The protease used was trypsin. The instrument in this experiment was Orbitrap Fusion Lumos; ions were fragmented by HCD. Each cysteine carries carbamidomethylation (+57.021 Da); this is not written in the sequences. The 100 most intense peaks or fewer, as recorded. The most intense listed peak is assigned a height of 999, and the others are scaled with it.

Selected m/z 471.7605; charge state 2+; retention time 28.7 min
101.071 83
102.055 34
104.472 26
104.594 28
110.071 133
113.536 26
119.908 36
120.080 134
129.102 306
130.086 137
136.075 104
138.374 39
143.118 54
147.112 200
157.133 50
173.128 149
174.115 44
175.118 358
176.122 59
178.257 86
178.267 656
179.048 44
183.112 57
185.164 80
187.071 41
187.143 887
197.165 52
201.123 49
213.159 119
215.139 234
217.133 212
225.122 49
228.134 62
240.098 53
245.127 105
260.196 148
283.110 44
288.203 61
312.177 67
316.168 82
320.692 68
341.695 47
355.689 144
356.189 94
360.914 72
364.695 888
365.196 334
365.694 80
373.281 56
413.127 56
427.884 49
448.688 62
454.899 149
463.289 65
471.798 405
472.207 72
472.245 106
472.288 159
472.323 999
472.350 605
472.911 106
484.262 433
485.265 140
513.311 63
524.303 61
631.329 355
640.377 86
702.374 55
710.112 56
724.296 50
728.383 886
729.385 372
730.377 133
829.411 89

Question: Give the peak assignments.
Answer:
110.071 H immonium
120.080 F immonium
175.118 y1
176.122 y1 isotope
187.143 a2
215.139 b2
217.133 int. PF-CO
245.127 int. PF
312.177 y2
316.168 y5++
355.689 y6-H2O++
356.189 y6-H2O++ isotope
364.695 y6++
365.196 y6++ isotope
365.694 y6++ 2nd isotope
484.262 y4
485.265 y4 isotope
631.329 y5
728.383 y6
729.385 y6 isotope

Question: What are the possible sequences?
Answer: TLPFTAHR
Posterior probability: 99%
Close rivals: n/a

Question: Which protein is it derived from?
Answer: ADP-ribosylation factor GTPase-activating protein 1 (ARFGAP1, A0A2I3MFJ5, Papio anubis), residues 141 to 148.

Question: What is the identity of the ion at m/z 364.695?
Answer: The ion y6++ accounts for m/z 364.695: the last 6 residues (PFTAHR), charge 2+.

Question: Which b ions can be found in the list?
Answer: b2.